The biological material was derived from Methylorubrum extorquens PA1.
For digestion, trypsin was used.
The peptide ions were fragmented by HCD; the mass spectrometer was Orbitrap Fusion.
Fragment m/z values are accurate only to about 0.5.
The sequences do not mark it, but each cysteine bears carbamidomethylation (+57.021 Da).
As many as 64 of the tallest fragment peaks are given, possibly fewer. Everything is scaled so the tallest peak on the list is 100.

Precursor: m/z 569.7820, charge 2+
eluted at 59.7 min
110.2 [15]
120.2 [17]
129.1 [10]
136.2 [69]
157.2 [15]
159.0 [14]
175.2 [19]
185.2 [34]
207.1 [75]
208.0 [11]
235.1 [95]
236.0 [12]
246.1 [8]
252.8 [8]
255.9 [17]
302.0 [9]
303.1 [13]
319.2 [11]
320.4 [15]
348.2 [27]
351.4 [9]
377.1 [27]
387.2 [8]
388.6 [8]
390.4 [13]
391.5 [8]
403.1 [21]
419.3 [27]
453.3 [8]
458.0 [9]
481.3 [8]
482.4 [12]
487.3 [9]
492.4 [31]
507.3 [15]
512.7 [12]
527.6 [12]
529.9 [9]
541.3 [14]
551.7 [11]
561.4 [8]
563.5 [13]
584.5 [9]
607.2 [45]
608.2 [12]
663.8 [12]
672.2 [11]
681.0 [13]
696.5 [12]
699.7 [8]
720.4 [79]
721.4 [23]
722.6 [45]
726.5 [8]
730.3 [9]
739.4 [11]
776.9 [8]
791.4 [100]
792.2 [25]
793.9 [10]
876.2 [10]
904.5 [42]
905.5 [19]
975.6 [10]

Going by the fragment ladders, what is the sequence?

At charge 2+, a precursor m/z of 569.7820 gives a neutral mass of 1137.549 Da.

For the y series, read from the C-terminus and start from water plus a proton (19.018):
y1 175.2: +156.2 = R
y3 377.1: +201.9 = possibly A + M, or D + S, or T + T
y4 492.4: +115.3 = D
y5 607.2: +114.8 = D
y6 720.4: +113.2 = L/I
y7 791.4: +71.0 = A
y8 904.5: +113.1 = L/I
y9 975.6: +71.1 = A
MH+ - last y ion: 163.0 = Y

b series, read from the N-terminus, starting from a proton (1.007):
b2 235.1: +234.1 = possibly A + Y, or F + S, or H + P, or M(+15.99) + S
b3 348.2: +113.1 = L/I
b4 419.3: +71.1 = A

Together the steps give YALALDD(201.9 Da)R, with each open stretch written as its mass. L is written for L/I.

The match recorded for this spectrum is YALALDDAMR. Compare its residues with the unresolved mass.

- AM: calculated 202.078, observed 201.9
The whole peptide comes to 1137.549 Da, against 1137.549 measured.

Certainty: 0.99
Fragment ions:
ion	m/z
y1+	175.2
y3+	377.1
y4+	492.4
y5+	607.2
y6+	720.4
y7+	791.4
y8+	904.5
y9+	975.6
b2+	235.1
b3+	348.2
b4+	419.3
y1-H2O+	157.2
y7-H2O++	387.2
a2+	207.1
y5+ M+1	608.2
y6+ M+1	721.4
y7+ M+1	792.2
y8+ M+1	905.5